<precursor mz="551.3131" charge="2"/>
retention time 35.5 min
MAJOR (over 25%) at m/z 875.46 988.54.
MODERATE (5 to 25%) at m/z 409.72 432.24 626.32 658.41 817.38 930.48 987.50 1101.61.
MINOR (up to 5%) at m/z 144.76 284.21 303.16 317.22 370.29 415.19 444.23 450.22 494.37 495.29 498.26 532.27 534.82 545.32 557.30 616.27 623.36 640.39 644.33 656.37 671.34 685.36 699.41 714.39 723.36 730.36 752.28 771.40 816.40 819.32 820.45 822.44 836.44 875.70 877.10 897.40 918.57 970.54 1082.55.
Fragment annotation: y3 (317.22) | y4 (432.24) | y5 (545.32) | y6 (658.41) | y7^2 (409.72) | y8 (875.46) | y9 (988.54) | b4 (444.23) | b5 (557.30) | y6-H2O (640.39) | y9-H2O (970.54)
Possible sequences: {"LLGC[Carbamidomethyl]LLDGLK": "near certain, 99%"}
Formula: C49H88N12O14S | Calculated monoisotopic mass: 1100.6264 Da | Mass error: -13.3 ppm | Bond coverage: 7 of 9 | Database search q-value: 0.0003 | Residues the ladder does not order: G8-K10

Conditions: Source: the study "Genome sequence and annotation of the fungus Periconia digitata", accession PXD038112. The sample was sourced from Periconia digitata. Recorded for this sample: strain: Y3 (CNCM I-4278); material: mycelium. enzyme=trypsin. What were the spectra measured on? timsTOF Pro.